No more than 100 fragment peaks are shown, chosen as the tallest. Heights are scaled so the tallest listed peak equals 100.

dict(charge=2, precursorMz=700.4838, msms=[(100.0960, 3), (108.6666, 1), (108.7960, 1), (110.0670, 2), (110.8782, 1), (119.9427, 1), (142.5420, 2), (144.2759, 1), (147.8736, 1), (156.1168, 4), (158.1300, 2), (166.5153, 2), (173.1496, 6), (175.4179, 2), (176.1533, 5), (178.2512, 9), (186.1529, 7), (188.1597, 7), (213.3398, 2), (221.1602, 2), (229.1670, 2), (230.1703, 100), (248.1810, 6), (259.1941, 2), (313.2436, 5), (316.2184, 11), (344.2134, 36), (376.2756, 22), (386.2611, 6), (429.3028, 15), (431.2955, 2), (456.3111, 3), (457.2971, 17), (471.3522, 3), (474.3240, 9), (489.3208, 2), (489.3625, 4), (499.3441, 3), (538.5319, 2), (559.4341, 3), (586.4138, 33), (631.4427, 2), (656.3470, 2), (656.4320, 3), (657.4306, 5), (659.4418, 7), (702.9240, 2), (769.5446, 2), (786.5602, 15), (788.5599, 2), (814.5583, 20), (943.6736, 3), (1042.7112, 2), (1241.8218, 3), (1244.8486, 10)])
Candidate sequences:
- (+229.16)-GGLPK(+229.16)LK(+229.16) (prob. 60%)
- (+229.16)-GGLK(+229.16)PLK(+229.16) (prob. 15%)
- something else (prob. 25%)
These differ by one swap of neighbours.
Measured neutral mass: 1398.953 Da
Peak annotations, taking the likeliest candidate:
y1: 376.2756
y2: 489.3625
y4: 943.6736
b2: 344.2134
b3: 457.2971
b5^2: 456.3111
y2-H2O: 471.3522
a1: 259.1941
a2: 316.2184
a3: 429.3028
cleaved tag: 230.1703

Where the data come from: The sample derives from Homo sapiens. Conditions of this sample: material: secretome (cell culture supernatant). Peptides were generated by digestion with trypsin. The mass spectrometer was Q Exactive.